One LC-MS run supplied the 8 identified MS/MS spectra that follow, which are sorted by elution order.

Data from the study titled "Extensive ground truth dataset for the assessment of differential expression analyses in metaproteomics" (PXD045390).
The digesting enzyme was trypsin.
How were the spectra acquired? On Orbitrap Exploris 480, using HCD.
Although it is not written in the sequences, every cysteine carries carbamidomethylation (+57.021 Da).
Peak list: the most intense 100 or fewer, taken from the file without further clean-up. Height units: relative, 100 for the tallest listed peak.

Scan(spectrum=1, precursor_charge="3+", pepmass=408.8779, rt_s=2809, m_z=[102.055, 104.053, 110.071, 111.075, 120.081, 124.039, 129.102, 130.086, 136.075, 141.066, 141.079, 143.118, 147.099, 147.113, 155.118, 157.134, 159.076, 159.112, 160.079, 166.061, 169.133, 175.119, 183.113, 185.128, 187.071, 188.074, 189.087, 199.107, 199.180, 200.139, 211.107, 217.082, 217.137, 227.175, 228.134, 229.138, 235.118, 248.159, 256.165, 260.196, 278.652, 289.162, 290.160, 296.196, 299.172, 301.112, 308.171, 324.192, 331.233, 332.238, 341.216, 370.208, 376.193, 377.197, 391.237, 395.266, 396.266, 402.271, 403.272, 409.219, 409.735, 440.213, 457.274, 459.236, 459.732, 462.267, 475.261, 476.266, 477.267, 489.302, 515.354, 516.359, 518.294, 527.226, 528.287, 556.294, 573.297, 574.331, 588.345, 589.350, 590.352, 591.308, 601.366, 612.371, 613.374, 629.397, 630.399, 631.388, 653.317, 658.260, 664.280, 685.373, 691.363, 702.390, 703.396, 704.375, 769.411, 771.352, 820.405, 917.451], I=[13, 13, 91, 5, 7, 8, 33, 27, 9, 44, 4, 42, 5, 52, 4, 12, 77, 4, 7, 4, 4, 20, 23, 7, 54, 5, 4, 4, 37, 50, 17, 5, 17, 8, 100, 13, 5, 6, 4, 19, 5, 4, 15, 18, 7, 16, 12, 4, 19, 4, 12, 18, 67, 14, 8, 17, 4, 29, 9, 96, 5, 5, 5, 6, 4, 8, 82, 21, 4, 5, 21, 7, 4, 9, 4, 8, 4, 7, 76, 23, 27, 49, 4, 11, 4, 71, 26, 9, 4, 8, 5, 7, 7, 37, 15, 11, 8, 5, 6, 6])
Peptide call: GIHPEYHMIK
Assignment confidence: near certain, 98%
Modified residues: none
Molecular formula: C56H85N15O14S
Theoretical neutral mass: 1223.6121 Da
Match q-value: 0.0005
Precursor neutral mass: 1223.612 Da
Fragment ions:
  102.055 Imm-E
  104.053 Imm-M
  110.071 Imm-H
  111.075 Imm-H+i
  129.102 y1-18
  130.086 y1-17
  136.075 Imm-Y
  143.118 a2
  147.113 y1
  260.196 y2
  290.160 b3-18
  308.171 b3
  391.237 y3
  459.236 y7(2+)
  528.287 y4
  691.363 y5
  820.405 y6
  917.451 y7

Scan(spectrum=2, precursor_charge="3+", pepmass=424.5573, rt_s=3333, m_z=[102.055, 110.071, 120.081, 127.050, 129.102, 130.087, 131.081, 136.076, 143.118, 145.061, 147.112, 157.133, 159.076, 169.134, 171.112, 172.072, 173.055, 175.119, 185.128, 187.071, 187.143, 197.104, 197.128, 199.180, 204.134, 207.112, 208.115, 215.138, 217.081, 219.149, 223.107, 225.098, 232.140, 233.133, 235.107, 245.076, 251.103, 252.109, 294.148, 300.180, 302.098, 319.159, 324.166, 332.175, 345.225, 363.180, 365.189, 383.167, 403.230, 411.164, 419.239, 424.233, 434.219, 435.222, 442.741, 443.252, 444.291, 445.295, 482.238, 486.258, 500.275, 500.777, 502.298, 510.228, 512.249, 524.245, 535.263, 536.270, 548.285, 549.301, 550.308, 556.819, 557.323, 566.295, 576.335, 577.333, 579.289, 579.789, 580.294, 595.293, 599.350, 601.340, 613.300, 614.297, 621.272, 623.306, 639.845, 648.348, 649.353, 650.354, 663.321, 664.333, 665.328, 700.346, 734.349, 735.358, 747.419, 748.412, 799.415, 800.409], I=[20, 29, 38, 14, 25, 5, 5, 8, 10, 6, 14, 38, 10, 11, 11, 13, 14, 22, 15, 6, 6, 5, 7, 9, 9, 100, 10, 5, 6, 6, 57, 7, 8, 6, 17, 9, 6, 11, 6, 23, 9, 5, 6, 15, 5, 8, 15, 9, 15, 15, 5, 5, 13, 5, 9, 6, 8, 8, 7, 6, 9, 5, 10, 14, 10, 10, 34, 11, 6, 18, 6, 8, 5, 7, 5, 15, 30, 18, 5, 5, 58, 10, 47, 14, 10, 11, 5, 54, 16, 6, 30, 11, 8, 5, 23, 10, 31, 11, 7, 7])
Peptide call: LGESHVLTAMGR selected as M+1
Assignment confidence: near certain, 99%
Modified residues: none
Molecular formula: C53H91N17O17S
Theoretical neutral mass: 1269.6500 Da
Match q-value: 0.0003
Precursor neutral mass: 1270.650 Da (M+1 peak)
Fragment ions:
  102.055 Imm-E
  110.071 Imm-H
  143.118 a2
  171.112 b2
  175.119 y1
  232.140 y2
  324.166 SHV internal
  363.180 y3
  411.164 GESH internal
  434.219 y4
  435.222 y4+i
  442.741 y8(2+)
  486.258 y9(2+)
  524.245 b5
  535.263 y5
  536.270 y5+i
  579.289 y11(2+)
  579.789 y11(2+)+i
  580.294 y11(2+)+2i
  648.348 y6
  649.353 y6+i
  650.354 y6+2i
  747.419 y7

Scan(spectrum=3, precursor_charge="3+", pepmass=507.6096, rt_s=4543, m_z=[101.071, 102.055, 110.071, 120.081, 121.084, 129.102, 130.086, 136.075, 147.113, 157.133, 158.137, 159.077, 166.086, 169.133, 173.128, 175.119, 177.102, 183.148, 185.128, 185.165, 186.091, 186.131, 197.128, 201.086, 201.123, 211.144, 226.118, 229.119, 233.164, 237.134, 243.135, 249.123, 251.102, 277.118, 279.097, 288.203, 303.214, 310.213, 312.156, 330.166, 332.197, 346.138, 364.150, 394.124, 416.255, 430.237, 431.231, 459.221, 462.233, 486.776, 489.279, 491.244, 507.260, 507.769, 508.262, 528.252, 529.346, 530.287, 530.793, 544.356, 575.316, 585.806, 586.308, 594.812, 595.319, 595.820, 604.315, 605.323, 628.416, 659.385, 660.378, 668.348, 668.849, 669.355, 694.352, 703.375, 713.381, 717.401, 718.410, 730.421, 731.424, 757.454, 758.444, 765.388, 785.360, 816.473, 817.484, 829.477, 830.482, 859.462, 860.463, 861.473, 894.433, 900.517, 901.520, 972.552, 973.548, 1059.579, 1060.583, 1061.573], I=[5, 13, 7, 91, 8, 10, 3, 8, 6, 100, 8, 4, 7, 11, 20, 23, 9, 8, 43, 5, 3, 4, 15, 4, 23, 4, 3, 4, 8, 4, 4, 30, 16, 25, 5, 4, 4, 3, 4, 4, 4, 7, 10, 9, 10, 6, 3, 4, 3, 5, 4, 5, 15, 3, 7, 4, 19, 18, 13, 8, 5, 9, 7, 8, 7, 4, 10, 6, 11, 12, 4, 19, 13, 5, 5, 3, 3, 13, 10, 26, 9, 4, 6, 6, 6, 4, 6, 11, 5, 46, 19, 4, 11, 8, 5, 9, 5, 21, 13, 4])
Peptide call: ALFESIEADQIKR selected as M+1
Assignment confidence: near certain, 99%
Modified residues: none
Molecular formula: C67H110N18O22
Theoretical neutral mass: 1518.8042 Da
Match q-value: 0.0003
Precursor neutral mass: 1519.807 Da (M+1 peak)
Fragment ions:
  101.071 Imm-Q
  102.055 Imm-E
  120.081 Imm-F
  121.084 Imm-F+i
  157.133 a2
  158.137 a2+i
  173.128 SI-28 internal
  175.119 y1
  185.128 b2
  186.131 b2+i
  201.086 EA internal
  201.123 SI internal
  243.135 IE internal
  249.123 FE-28 internal
  277.118 FE internal
  303.214 y2
  312.156 ESI-18 internal
  330.166 ESI internal
  332.197 b3
  346.138 FES-18 internal
  364.150 FES internal
  430.237 y7(2+)
  486.776 y8(2+)
  544.356 y4
  585.806 y10-18(2+)
  586.308 y10-18(2+)+i
  594.812 y10(2+)
  595.319 y10(2+)+i
  595.820 y10(2+)+2i
  659.385 y5
  668.348 y11(2+)
  668.849 y11(2+)+i
  669.355 y11(2+)+2i
  730.421 y6
  731.424 y6+i
  859.462 y7
  860.463 y7+i
  861.473 y7+2i
  972.552 y8
  973.548 y8+i
  1059.579 y9
  1060.583 y9+i

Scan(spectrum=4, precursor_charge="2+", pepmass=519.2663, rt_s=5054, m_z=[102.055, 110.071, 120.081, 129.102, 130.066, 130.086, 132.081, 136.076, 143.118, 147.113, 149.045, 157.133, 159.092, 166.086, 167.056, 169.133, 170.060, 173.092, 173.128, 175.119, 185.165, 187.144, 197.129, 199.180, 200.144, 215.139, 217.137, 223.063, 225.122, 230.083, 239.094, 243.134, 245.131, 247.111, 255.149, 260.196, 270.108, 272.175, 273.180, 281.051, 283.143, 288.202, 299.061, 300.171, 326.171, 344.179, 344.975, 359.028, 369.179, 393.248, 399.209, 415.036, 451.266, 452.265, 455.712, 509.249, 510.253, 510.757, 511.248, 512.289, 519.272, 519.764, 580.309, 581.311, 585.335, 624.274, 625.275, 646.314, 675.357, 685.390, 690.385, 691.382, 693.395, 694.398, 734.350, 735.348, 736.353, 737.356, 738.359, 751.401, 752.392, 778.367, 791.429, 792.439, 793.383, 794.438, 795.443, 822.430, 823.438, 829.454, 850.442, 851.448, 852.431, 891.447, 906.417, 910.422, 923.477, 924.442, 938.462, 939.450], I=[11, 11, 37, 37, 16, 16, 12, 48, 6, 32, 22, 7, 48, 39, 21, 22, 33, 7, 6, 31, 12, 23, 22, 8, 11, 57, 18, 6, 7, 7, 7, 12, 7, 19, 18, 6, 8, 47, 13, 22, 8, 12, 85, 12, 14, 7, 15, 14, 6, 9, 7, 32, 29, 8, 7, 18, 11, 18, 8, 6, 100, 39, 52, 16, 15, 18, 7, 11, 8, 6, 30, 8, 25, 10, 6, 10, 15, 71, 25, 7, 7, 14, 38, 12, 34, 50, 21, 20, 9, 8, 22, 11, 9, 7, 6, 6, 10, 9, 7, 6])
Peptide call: WLLDNGYR selected as M+1
Assignment confidence: very likely, 85%
Modified residues: none
Molecular formula: C48H69N13O13
Theoretical neutral mass: 1035.5138 Da
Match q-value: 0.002
Precursor neutral mass: 1036.518 Da (M+1 peak)
Fragment ions:
  136.076 Imm-Y
  159.092 Imm-W
  175.119 y1
  272.175 a2
  273.180 a2+i
  300.171 b2
  369.179 y6(2+)
  509.249 y4
  510.253 y4+i
  624.274 y5
  625.275 y5+i
  737.356 y6
  738.359 y6+i
  850.442 y7
  851.448 y7+i

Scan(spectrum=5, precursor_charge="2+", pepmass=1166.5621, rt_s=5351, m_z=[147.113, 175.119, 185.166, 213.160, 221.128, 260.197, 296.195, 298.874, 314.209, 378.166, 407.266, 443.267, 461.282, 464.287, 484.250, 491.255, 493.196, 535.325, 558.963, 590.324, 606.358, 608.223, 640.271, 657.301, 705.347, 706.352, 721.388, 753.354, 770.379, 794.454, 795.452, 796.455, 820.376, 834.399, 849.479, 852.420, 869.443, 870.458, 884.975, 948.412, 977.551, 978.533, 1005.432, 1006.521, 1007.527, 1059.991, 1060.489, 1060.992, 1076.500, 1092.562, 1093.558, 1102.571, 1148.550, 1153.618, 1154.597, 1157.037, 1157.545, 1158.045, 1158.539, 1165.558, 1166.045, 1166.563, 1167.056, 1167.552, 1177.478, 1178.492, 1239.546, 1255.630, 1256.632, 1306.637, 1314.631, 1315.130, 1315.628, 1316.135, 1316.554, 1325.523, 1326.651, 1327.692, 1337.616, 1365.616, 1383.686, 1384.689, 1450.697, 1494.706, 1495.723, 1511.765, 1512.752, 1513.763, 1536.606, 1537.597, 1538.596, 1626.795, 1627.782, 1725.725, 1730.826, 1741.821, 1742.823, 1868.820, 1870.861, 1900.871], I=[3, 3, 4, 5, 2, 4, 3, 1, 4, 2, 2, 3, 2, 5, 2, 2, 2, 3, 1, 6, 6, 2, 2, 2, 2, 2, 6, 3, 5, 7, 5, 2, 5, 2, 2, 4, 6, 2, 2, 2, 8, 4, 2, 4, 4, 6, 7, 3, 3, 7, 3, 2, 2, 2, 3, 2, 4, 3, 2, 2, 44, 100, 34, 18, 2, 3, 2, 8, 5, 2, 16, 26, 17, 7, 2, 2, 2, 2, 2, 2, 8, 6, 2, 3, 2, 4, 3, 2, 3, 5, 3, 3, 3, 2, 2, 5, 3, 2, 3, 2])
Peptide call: LVTFEDDQGAYDQKDAAGFIK selected as M+1
Assignment confidence: near certain, 99%
Modified residues: none
Molecular formula: C104H155N25O36
Theoretical neutral mass: 2330.1067 Da
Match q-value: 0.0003
Precursor neutral mass: 2331.110 Da (M+1 peak)
Fragment ions:
  147.113 y1
  185.166 a2
  213.160 b2
  260.197 y2
  296.195 b3-18
  314.209 b3
  378.166 TFE internal
  407.266 y3
  443.267 b4-18
  461.282 b4
  464.287 y4
  493.196 TFED internal
  535.325 y5
  590.324 b5
  606.358 y6
  705.347 b6
  706.352 b6+i
  721.388 y7
  820.376 b7
  849.479 y8
  948.412 b8
  977.551 y9
  1005.432 b9
  1059.991 y19(2+)
  1060.489 y19(2+)+i
  1060.992 y19(2+)+2i
  1076.500 b10
  1092.562 y10
  1093.558 y10+i
  1157.037 parent-18(2+)
  1157.545 parent-17(2+)
  1158.045 parent-17(2+)+i
  1158.539 parent-17(2+)+2i
  1239.546 b11
  1255.630 y11
  1256.632 y11+i
  1326.651 y12
  1383.686 y13
  1384.689 y13+i
  1494.706 y14-17
  1511.765 y14
  1626.795 y15
  1741.821 y16
  1742.823 y16+i
  1870.861 y17

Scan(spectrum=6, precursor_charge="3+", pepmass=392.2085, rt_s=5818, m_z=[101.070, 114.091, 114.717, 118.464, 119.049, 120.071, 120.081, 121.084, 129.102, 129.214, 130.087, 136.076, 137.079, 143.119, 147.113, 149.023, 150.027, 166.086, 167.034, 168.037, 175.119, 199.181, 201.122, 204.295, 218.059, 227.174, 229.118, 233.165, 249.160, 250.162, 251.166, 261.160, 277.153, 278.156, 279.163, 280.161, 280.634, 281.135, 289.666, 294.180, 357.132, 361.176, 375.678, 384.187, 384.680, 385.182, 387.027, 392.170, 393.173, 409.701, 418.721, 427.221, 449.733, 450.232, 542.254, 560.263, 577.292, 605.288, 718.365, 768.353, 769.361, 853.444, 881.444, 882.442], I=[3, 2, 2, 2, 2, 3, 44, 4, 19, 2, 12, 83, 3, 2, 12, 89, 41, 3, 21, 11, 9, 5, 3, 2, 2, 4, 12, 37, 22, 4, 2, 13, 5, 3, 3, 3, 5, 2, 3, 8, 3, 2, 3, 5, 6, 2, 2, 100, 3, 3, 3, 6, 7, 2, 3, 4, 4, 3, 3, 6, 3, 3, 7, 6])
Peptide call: YILQPEIFK with an aluminium ion in place of three protons (+23.958 Da); the site is not settled
Assignment confidence: very likely, 90%
Precursor neutral mass: 1173.604 Da
Fragment ions:
  101.070 Imm-Q
  120.081 Imm-F
  121.084 Imm-F+i
  129.102 y1-18
  130.087 y1-17
  136.076 Imm-Y
  137.079 Imm-Y+i
  147.113 y1
  199.181 IL-28 internal
  227.174 IL internal
  233.165 IF-28 internal
  249.160 a2
  250.162 a2+i
  261.160 IF internal
  277.153 b2
  280.634 y4(2+)
  281.135 y4(2+)+i
  294.180 y2
  384.187 y6-18(2+)
  384.680 y6-17(2+)
  385.182 y6-17(2+)+i
  449.733 y7(2+)
  450.232 y7(2+)+i
  542.254 y4-18
  560.263 y4
  768.353 b6
  769.361 b6+i
  881.444 b7
  882.442 b7+i

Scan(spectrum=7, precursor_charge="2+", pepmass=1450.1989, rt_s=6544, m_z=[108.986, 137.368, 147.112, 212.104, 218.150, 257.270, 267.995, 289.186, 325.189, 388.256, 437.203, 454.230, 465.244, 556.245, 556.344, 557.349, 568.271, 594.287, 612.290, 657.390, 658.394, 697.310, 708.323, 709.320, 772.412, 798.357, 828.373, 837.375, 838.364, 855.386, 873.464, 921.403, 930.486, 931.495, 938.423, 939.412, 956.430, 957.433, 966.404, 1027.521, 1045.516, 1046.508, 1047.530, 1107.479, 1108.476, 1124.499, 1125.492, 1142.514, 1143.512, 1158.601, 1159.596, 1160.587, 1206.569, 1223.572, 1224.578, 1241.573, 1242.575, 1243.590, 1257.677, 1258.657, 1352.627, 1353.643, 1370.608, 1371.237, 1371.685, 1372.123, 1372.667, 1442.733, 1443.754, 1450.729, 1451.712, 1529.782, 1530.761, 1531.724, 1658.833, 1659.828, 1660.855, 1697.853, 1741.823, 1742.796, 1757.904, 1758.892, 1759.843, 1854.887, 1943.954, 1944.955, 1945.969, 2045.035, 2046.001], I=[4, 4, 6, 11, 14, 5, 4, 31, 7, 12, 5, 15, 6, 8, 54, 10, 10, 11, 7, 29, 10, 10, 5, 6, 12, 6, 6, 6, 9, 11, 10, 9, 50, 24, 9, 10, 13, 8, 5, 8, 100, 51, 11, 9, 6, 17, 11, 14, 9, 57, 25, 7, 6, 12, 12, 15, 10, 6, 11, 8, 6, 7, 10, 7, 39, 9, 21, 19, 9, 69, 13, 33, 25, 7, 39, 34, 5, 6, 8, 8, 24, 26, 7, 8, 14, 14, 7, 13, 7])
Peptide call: GTPNLENETWVESANVIN[+0.9840]GTDTPAVAAK
Assignment confidence: near certain, 99%
Modified residues: deamidation on N18
Molecular formula: C124H195N33O47
Theoretical neutral mass: 2898.3883 Da
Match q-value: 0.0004
Precursor neutral mass: 2898.383 Da
Fragment ions:
  147.112 y1
  212.104 PN internal
  218.150 y2
  289.186 y3
  325.189 PNL internal
  388.256 y4
  454.230 PNLE internal
  465.244 b5-18
  556.344 y6
  557.349 y6+i
  568.271 PNLEN internal
  594.287 b6-18
  612.290 b6
  657.390 y7
  658.394 y7+i
  697.310 PNLENE internal
  708.323 b7-18
  709.320 b7-17
  772.412 y8
  837.375 b8-18
  838.364 b8-17
  855.386 b8
  873.464 y9
  930.486 y10
  931.495 y10+i
  938.423 b9-18
  939.412 b9-17
  956.430 b9
  957.433 b9+i
  1027.521 y11-18
  1045.516 y11
  1124.499 b10-18
  1142.514 b10
  1143.512 b10+i
  1158.601 y12
  1159.596 y12+i
  1223.572 b11-18
  1224.578 b11-18+i
  1241.573 b11
  1242.575 b11+i
  1243.590 b11+2i
  1257.677 y13
  1352.627 b12-18
  1370.608 b12
  1371.685 y14
  1442.733 y15
  1529.782 y16
  1658.833 y17
  1659.828 y17+i
  1741.823 b16
  1757.904 y18
  1854.887 b17
  1943.954 y19
  1944.955 y19+i
  1945.969 y19+2i
  2045.035 y20

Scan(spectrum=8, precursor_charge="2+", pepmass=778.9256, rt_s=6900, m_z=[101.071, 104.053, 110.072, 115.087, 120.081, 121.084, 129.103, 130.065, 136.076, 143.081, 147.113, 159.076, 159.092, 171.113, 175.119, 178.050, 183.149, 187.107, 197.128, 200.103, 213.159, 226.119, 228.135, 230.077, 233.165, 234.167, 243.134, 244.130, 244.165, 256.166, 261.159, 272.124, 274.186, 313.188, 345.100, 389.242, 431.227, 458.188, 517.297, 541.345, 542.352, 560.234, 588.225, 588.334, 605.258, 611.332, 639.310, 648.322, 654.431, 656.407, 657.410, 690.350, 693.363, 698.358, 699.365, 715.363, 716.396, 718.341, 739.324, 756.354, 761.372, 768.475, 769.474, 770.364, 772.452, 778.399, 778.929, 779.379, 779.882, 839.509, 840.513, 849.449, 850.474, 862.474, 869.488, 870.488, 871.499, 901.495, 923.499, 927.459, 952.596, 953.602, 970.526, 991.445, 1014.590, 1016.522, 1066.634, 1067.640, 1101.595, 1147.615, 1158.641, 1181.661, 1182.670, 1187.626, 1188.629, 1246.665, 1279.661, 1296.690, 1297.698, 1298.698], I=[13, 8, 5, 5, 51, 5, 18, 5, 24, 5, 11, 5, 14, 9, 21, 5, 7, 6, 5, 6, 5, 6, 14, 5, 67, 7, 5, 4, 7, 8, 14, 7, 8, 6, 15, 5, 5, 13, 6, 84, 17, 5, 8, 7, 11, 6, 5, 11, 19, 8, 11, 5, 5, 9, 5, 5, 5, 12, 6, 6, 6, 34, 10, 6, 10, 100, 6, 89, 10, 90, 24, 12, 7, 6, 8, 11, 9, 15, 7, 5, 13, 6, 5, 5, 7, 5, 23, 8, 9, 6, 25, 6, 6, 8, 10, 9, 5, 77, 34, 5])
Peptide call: FIN[+0.9840]DNIANIPGIVR
Assignment confidence: near certain, 99%
Modified residues: deamidation on N3
Molecular formula: C70H113N19O21
Theoretical neutral mass: 1555.8358 Da
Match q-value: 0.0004
Precursor neutral mass: 1555.837 Da
Fragment ions:
  120.081 Imm-F
  121.084 Imm-F+i
  171.113 GI internal
  175.119 y1
  213.159 IV internal
  228.135 NI internal
  230.077 DN internal
  233.165 a2
  234.167 a2+i
  261.159 b2
  274.186 y2
  458.188 IN[+0.9840]DN internal
  541.345 y5
  542.352 y5+i
  588.225 b5-17
  605.258 b5
  654.431 y6
  690.350 a6
  718.341 b6
  768.475 y7
  769.474 y7+i
  778.929 parent(2+)
  839.509 y8
  840.513 y8+i
  952.596 y9
  953.602 y9+i
  1066.634 y10
  1067.640 y10+i
  1181.661 y11
  1182.670 y11+i
  1279.661 y12-17
  1296.690 y12
  1297.698 y12+i
  1298.698 y12+2i